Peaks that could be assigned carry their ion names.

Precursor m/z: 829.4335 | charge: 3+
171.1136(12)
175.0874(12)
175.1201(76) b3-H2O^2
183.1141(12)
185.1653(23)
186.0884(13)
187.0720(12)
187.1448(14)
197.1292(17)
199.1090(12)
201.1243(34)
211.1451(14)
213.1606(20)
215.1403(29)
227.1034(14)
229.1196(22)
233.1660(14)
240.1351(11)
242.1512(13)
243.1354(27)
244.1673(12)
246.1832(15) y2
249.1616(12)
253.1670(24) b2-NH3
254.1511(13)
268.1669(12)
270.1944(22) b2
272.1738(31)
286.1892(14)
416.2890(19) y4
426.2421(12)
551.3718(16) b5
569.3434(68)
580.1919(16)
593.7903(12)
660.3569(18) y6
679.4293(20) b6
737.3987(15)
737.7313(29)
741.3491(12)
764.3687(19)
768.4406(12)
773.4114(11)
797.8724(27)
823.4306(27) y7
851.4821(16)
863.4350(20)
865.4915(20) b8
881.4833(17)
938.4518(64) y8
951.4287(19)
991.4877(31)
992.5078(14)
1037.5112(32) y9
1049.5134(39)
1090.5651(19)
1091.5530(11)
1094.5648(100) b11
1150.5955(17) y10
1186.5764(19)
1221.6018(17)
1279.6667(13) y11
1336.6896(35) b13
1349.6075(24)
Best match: IRPALQADGGDIELVDYEDGIVK
Assignment confidence: confident
PTMs: none; Intensity explained: 37%; Bond coverage: 13 of 22; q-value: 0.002; From protein: NIF system FeS cluster assembly NifU C-terminal domain-containing protein (KsCSTR_27240, Q1Q0K4); Order not fixed by the main ion series: I1-R2, P3-L5, A7-D8, G9-D11, E18-D19, G20-I21, V22-K23

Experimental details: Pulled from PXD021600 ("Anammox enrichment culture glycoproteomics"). Species listed for the study: Candidatus Kuenenia stuttgartensis and Candidatus Brocadia sapporoensis. The sample: material: enrichment culture biomass. Proteolysis: trypsin. Instrument: Q Exactive (fragmentation by HCD).